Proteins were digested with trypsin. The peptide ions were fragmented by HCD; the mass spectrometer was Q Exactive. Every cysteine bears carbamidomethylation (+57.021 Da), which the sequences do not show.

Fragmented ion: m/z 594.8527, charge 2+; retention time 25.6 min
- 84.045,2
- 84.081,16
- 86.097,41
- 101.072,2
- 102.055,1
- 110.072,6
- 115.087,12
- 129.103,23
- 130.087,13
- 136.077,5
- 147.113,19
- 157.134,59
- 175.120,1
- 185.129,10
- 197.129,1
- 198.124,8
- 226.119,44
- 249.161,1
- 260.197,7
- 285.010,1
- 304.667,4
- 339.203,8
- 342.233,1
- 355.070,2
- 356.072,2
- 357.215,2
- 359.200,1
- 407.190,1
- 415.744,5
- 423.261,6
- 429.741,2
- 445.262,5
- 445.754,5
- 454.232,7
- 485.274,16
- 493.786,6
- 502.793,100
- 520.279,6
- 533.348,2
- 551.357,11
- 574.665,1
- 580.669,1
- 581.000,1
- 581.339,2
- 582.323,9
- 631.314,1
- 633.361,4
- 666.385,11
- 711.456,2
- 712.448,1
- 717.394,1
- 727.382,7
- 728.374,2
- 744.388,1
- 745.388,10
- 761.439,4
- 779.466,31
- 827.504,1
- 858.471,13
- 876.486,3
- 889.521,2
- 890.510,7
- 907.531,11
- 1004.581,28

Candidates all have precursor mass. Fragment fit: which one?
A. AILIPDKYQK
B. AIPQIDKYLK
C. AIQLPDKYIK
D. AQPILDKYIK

Option B. Matched b and y ions: 4 for A, 10 for B, 8 for C and 6 for D.

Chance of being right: 99%
Ion assignments: 147.113: y1 | 260.197: y2 | 423.261: y3 | 551.357: y4 | 666.385: y5 | 779.466: y6 | 907.531: y7 | 1004.581: y8 | 502.793: y8^2+ | 185.129: b2 | 129.103: y1-18 | 130.087: y1-17 | 533.348: y4-18 | 889.521: y7-18 | 445.262: y7-18^2+ | 445.754: y7-17^2+ | 493.786: y8-18^2+ | 157.134: a2 | 198.124: int. PQ-28 | 226.119: int. PQ | 339.203: int. IPQ | 357.215: int. IDK | 407.190: int. DKY | 454.232: int. PQID | 485.274: int. QIDK | 520.279: int. IDKY | 582.323: int. PQIDK | 745.388: int. PQIDKY | 84.045: imm. Q-17 | 84.081: imm. K-17 | 86.097: imm. L/I | 101.072: imm. Q | 136.077: imm. Y